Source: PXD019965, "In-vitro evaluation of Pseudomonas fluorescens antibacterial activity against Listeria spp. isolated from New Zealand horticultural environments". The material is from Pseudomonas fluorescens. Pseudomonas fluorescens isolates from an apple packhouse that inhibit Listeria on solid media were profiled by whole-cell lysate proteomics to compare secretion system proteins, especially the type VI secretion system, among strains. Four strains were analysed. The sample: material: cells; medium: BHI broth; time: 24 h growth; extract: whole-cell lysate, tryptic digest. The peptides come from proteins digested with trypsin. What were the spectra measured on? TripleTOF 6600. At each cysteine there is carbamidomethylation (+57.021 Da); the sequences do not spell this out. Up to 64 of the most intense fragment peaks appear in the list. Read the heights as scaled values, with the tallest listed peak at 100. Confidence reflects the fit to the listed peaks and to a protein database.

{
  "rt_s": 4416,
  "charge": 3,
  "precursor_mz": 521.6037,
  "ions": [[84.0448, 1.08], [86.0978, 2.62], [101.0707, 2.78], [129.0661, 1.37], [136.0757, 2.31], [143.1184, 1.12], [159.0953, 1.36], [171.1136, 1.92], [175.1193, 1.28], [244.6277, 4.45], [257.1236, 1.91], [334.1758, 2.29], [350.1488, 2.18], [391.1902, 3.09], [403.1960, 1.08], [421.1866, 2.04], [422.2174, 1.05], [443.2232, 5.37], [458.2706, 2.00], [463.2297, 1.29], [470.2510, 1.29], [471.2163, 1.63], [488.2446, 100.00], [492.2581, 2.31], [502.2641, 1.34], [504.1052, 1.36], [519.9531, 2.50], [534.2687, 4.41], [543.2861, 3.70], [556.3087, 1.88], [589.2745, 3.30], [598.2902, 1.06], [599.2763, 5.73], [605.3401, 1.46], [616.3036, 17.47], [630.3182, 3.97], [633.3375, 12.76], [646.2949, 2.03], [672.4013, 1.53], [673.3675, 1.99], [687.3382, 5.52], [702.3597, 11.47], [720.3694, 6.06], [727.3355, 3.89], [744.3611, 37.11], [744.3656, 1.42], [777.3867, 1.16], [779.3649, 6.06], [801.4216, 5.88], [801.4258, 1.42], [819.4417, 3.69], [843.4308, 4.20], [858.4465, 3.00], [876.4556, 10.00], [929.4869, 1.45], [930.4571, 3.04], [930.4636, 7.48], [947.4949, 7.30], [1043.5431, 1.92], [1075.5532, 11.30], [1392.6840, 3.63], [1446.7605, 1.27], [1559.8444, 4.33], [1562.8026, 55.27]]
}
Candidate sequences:
1. VAYWLSVGAQPSER [99%]
Modifications: none
Formula: C71H107N19O21
Mass error: +0.2 ppm
Bond coverage: 11 of 13
Organism: Pseudomonas fluorescens
What each peak is: 175.1193 is y1 +R | 391.1902 is y3 +SE | 488.2446 is y4 +P | 244.6277 is y4^2+ | 616.3036 is y5 +Q | 687.3382 is y6 +A | 744.3656 is y7 +G | 843.4308 is y8 +V | 422.2174 is y8^2+ | 930.4636 is y9 +S | 1043.5431 is y10 +L | 1392.6840 is y12 +YW | 171.1136 is b2 +VA | 334.1758 is b3 +Y | 633.3375 is b5 +WL | 720.3694 is b6 +S | 819.4417 is b7 +V | 876.4556 is b8 +G | 947.4949 is b9 +A | 1075.5532 is b10 +Q | 471.2163 is y4-17 | 598.2902 is y5-18 | 599.2763 is y5-17 | 727.3355 is y7-17 | 702.3597 is b6-18 | 801.4258 is b7-18 | 858.4465 is b8-18 | 929.4869 is b9-18 | 143.1184 is a2 | 605.3401 is a5 | 129.0661 is internal GA | 257.1236 is internal GAQ | 350.1488 is internal YW | 421.1866 is internal AYW | 463.2297 is internal YWL | 534.2687 is internal AYWL | 84.0448 is immonium E-18 | 86.0978 is immonium L/I | 101.0707 is immonium Q | 136.0757 is immonium Y